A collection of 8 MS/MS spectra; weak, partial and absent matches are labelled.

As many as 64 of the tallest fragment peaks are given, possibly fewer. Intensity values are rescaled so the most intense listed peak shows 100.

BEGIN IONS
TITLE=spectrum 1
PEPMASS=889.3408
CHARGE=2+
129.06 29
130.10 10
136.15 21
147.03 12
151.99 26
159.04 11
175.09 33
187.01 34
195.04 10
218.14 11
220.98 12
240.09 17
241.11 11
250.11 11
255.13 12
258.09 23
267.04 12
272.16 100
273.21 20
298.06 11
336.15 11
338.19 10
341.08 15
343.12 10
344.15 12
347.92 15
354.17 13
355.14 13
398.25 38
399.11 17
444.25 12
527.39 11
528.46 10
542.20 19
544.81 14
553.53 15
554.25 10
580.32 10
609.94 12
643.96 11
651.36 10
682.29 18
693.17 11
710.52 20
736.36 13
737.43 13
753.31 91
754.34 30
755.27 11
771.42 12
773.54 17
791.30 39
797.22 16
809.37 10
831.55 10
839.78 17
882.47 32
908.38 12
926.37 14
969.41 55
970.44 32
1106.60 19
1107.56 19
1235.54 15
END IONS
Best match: none found

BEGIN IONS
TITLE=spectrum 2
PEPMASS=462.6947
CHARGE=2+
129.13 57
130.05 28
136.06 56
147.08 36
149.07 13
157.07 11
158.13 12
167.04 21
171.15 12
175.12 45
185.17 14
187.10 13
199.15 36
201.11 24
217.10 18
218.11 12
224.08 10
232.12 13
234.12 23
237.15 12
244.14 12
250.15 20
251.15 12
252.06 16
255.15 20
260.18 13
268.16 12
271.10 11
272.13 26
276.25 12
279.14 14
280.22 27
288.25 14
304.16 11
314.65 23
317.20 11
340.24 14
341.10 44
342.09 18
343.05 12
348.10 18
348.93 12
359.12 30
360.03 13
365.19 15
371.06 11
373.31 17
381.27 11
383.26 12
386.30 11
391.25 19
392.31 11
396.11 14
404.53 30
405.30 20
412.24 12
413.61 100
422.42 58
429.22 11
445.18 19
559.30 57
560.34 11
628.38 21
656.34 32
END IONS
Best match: TPS[+79.9663]PGTER
Estimated probability: 98%
Mass error: -0.1 ppm
Bonds covered: 4 of 7
Ion assignments: 413.61 -> prec-H3PO4 2+, 559.30 -> y5, 175.12 -> y1, 199.15 -> b2, 628.38 -> y6-H3PO4, 445.18 -> b4-H2O or y4-NH3, 348.10 -> b3-H2O, 365.19 -> b4-H3PO4, 171.15 -> a2, 268.16 -> b3-H3PO4, 560.34 -> y5 13C, 304.16 -> y2

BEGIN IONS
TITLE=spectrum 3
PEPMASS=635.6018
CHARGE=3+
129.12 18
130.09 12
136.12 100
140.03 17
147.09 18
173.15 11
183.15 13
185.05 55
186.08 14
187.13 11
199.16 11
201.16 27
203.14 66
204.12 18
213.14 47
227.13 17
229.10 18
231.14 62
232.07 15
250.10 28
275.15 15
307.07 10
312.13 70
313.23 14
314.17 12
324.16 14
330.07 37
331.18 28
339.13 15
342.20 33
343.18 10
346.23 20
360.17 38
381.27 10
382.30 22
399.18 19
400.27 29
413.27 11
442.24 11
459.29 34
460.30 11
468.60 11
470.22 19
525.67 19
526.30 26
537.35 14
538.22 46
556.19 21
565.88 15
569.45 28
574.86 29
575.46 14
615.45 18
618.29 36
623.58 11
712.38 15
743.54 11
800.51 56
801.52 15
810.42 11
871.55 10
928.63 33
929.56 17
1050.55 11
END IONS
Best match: TEEVLSPDGS[+79.9663]PSKS[+79.9663]PSK
Estimated probability: 75%
Also possible: TEEVLSPDGS[+79.9663]PS[+79.9663]KSPSK (confidence 20%)
Ion assignments, assuming the first: 203.14 -> a2, 231.14 -> b2, 213.14 -> b2-H2O, 360.17 -> b3, 618.29 -> y12-H3PO4 2+, 459.29 -> b4, 342.20 -> b3-H2O, 400.27 -> y4-H3PO4, 331.18 -> y3, 526.30 -> y10-H3PO4 2+ or y15-H3PO4 3+, 129.12 -> y1-H2O, 147.09 -> y1, 615.45 -> y6-H3PO4 or y11-NH3 2+, 712.38 -> y7-H3PO4, 575.46 -> y10 2+, 810.42 -> y7, 460.30 -> b4 13C

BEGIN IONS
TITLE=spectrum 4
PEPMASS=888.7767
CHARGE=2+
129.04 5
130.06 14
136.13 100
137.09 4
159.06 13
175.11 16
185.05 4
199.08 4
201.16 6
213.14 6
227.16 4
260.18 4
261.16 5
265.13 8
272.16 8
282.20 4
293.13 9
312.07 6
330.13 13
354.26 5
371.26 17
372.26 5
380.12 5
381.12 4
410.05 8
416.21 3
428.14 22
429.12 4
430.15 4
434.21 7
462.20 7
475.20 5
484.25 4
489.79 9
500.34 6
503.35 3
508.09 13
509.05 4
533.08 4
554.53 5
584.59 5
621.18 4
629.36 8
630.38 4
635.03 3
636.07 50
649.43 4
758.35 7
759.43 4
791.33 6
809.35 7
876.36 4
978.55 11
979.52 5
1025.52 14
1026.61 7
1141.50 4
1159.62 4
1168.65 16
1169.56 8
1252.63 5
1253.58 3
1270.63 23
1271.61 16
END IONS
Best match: S[+79.9663]SDWS[+79.9663]S[+79.9663]EEEEPVR
Estimated probability: 25%
Also possible: SS[+79.9663]DWS[+79.9663]S[+79.9663]EEEEPVR (confidence 20%); S[+79.9663]S[+79.9663]DWS[+79.9663]SEEEEPVR (confidence 20%); S[+79.9663]S[+79.9663]DWSS[+79.9663]EEEEPVR (confidence 20%)
Ion assignments, assuming the first: 371.26 -> y3, 175.11 -> y1, 159.06 -> imm(W), 272.16 -> b3-H3PO4, 629.36 -> y5, 758.35 -> y6, 500.34 -> y4, 354.26 -> y3-NH3, 372.26 -> y3 13C, 227.16 -> a2, 759.43 -> y6 13C, 630.38 -> y5 13C

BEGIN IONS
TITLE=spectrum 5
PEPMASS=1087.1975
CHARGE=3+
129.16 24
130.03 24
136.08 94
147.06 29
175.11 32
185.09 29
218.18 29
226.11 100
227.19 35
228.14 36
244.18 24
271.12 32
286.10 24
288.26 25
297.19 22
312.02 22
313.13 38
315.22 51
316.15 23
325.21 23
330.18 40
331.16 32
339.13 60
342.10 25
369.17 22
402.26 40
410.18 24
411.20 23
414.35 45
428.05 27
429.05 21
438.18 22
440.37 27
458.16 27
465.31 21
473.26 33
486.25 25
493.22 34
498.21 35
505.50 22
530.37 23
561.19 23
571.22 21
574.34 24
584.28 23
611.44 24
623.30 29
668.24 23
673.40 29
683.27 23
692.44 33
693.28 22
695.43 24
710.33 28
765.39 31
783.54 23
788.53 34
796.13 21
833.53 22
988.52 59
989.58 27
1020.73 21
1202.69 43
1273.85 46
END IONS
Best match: not identified

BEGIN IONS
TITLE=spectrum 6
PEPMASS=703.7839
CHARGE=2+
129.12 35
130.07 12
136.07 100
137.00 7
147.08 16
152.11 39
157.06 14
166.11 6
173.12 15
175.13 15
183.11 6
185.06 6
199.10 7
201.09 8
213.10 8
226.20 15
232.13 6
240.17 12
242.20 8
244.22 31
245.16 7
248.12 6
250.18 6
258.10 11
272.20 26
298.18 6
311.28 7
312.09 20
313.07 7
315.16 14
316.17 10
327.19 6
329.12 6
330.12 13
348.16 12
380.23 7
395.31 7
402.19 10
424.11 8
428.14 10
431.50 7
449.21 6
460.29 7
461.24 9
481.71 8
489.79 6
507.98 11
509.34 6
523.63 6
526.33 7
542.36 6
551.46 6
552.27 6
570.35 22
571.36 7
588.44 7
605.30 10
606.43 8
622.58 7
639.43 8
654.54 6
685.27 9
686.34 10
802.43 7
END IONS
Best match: GVTAS[+79.9663]SSS[+79.9663]PASAPK
Estimated probability: 35%
Also possible: GVTASSS[+79.9663]S[+79.9663]PASAPK (confidence 20%); GVTASS[+79.9663]SS[+79.9663]PASAPK (confidence 15%); GVT[+79.9663]ASSSS[+79.9663]PASAPK (confidence 10%); anything else (confidence 20%)
Ion assignments, assuming the first: 129.12 -> a2, 244.22 -> y2, 570.35 -> y6, 147.08 -> y1, 226.20 -> y2-H2O, 157.06 -> b2, 315.16 -> y3, 240.17 -> b3-H2O, 258.10 -> b3, 402.19 -> y4, 639.43 -> y7-H3PO4, 571.36 -> y6 13C, 311.28 -> b4-H2O, 298.18 -> y3-NH3, 552.27 -> y6-H2O, 329.12 -> b4

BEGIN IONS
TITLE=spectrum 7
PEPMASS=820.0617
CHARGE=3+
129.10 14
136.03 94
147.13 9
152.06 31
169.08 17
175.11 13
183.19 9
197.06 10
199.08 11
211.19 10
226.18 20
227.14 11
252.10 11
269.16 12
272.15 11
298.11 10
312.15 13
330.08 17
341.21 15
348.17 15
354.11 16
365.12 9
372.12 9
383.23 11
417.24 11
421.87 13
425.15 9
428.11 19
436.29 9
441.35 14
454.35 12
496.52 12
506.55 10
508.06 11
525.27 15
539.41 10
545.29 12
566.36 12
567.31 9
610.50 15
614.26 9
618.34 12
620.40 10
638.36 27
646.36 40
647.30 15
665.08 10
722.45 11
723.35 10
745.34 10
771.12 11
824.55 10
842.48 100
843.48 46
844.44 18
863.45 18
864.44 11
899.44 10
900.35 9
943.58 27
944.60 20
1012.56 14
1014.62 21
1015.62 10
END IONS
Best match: LPSPTAAPQQS[+79.9663]ASQATPVTQGQGR
Estimated probability: 60%
Also possible: LPSPTAAPQQSAS[+79.9663]QATPVTQGQGR (confidence 35%)
Ion assignments, assuming the first: 842.48 -> y8, 843.48 -> y8 13C, 646.36 -> y6, 943.58 -> y9, 638.36 -> b7, 1014.62 -> y10, 944.60 -> y9 13C, 863.45 -> b9, 647.30 -> y6 13C, 175.11 -> y1, 421.87 -> y8 2+, 545.29 -> y5, 566.36 -> b12-H3PO4 2+, 864.44 -> b9 13C, 417.24 -> y4, 211.19 -> b2, 745.34 -> y7, 298.11 -> b3, 620.40 -> b7-H2O, 1015.62 -> y10 13C, 183.19 -> a2

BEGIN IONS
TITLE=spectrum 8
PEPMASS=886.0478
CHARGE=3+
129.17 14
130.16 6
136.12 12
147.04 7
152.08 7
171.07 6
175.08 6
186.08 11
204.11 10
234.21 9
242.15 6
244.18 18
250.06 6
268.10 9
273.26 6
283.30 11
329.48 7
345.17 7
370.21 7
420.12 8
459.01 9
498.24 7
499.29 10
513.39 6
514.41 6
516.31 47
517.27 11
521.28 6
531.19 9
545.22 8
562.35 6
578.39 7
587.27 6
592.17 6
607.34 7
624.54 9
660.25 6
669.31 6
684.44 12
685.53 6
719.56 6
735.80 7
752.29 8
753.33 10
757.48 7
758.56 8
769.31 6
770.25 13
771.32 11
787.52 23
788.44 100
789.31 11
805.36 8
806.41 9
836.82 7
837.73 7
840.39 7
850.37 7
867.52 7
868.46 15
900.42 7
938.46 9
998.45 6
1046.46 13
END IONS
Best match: TDGKEEEEQPSTSATQSS[+79.9663]PAPGQSK
Estimated probability: 80%
Also possible: TDGKEEEEQPSTSATQS[+79.9663]SPAPGQSK (confidence 15%)
Ion assignments, assuming the first: 516.31 -> y5, 129.17 -> y1-H2O, 1046.46 -> b9, 684.44 -> y7, 517.27 -> y5 13C, 753.33 -> y8-H3PO4, 499.29 -> y5-NH3, 234.21 -> y2, 938.46 -> y9, 531.19 -> b5, 498.24 -> y5-H2O, 345.17 -> y3-NH3, 900.42 -> b8-H2O, 840.39 -> y9-H3PO4, 587.27 -> y6, 660.25 -> b6, 685.53 -> y7 13C

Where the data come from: In terms of species, the sample is from Mus musculus. The experiment used Orbitrap Fusion Lumos as its mass spectrometer. MS2 resolution: low (0.5 m/z tolerance).